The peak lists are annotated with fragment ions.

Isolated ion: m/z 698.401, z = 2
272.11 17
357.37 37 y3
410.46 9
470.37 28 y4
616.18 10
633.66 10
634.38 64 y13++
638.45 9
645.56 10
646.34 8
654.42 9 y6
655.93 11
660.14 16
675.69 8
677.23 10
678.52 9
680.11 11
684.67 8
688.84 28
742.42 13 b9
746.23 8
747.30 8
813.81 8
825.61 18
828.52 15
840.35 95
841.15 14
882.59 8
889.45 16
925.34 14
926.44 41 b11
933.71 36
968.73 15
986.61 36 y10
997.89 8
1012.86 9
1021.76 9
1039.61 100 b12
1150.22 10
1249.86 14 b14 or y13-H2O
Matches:
#1 GAPAIGGMSALIPIK (very high, 99%)
Modifications: none | Theoretical neutral mass: 1394.7956 Da | Matched intensity: 43% | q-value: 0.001 | Precursor neutral mass: 1394.787 Da

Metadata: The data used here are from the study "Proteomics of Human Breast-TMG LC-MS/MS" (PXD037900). The sample: organism: Homo sapiens; material: decellularized breast tissue extracellular matrix; method: nanoLC-MS/MS, LTQ-Orbitrap Elite. The proteins were cleaved with trypsin. The fragmentation method was CID. Fragment tolerance: 0.5 m/z.